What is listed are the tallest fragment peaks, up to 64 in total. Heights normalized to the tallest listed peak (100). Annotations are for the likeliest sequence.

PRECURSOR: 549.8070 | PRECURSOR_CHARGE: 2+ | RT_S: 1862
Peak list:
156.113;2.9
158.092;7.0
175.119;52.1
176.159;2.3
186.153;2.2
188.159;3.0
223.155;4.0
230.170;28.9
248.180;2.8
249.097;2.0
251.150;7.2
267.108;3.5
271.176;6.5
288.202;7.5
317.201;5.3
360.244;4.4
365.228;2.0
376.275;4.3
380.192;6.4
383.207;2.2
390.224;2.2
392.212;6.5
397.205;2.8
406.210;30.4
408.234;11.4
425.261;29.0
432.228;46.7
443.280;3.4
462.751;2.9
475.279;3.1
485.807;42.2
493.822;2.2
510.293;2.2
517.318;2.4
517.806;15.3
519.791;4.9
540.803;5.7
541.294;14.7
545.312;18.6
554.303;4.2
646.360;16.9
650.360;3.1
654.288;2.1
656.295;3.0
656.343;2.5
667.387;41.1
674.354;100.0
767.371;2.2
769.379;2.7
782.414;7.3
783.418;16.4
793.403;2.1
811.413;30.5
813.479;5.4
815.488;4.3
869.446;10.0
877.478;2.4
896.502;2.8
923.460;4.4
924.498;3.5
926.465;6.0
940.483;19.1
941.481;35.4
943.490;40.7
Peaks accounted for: 175.119 -> y1, 288.202 -> y2, 425.261 -> y3, 554.303 -> y4, 667.387 -> y5, 782.414 -> y6, 317.201 -> b1, 432.228 -> b2, 545.312 -> b3, 674.354 -> b4, 811.413 -> b5, 406.210 -> b5++, 924.498 -> b6, 462.751 -> b6++, 158.092 -> y1-NH3, 271.176 -> y2-NH3, 408.234 -> y3-NH3, 650.360 -> y5-NH3, 656.343 -> b4-H2O, 793.403 -> b5-H2O, 397.205 -> b5-H2O++, 517.318 -> a3, 646.360 -> a4, 783.418 -> a5, 896.502 -> a6, 540.803 -> prec-H2O++, 541.294 -> prec-NH3++, 223.155 -> int(HL-CO), 249.097 -> int(EH-H2O), 251.150 -> int(HL), 267.108 -> int(EH), 380.192 -> int(LEH), 230.170 -> intact tag
Best candidate: (+229.16)-SDLEHLR 0.99
PTMs: a TMT 6/10/11-plex tag on the N-terminus
Molecular formula: C44[13C]4H80N13[15N]O15
Mass error: -3.4 ppm
Cleavages seen: 6 of 6
Neutral mass: 1097.599 Da
Order not fixed by the main ion series: none

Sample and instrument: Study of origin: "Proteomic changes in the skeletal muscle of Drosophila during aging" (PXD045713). Source organism: Drosophila melanogaster. Experimental condition: run type: fraction series; strain: w1118; material: thorax (skeletal muscle), male; mixed conditions: age 1 week and 8 weeks; fraction: 4. Proteolytic enzyme: trypsin. Fragmentation was carried out by HCD, with Orbitrap Fusion as the instrument.